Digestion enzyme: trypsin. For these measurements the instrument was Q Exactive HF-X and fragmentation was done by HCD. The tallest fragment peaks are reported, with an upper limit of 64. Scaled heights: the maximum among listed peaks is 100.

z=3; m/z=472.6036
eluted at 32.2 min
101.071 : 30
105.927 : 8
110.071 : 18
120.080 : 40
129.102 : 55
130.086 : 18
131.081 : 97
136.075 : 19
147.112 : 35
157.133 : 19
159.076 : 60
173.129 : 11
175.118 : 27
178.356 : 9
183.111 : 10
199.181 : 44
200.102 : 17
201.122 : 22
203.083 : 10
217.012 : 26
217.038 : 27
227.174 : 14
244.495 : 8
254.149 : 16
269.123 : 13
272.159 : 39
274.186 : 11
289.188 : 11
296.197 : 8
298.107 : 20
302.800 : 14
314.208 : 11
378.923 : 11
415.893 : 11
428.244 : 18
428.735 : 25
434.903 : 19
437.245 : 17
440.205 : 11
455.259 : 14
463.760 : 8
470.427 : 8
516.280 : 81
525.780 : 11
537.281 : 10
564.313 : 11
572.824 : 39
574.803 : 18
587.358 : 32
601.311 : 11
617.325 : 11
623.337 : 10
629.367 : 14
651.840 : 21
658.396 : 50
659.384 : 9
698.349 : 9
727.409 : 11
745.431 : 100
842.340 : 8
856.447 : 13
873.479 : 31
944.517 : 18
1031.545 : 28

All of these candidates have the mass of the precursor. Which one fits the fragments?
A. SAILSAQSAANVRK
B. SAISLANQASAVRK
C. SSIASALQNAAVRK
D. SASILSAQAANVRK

A

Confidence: 0.99
Assigned peaks: 101.07 (immonium Q) | 129.10 (y_1-H2O) | 130.09 (y_1-NH3) | 131.08 (a_2) | 147.11 (y_1) | 159.08 (b_2) | 173.13 (internal LS-CO) | 183.11 (internal LS-H2O) | 199.18 (internal IL-CO) | 200.10 (internal AQ) | 201.12 (internal LS) | 227.17 (internal IL) | 254.15 (b_3-H2O) | 272.16 (b_3) | 296.20 (internal ILS-H2O) | 314.21 (internal ILS) | 428.24 (y_8-H2O^2) | 428.74 (y_8-NH3^2) | 437.25 (y_8^2) | 463.76 (y_9-H2O^2) | 516.28 (y_10^2) | 564.31 (y_11-NH3^2) | 572.82 (y_11^2) | 587.36 (y_5) | 629.37 (y_12^2) | 658.40 (y_6) | 727.41 (y_7-H2O) | 745.43 (y_7) | 856.45 (y_8-NH3) | 873.48 (y_8) | 944.52 (y_9) | 1031.55 (y_10)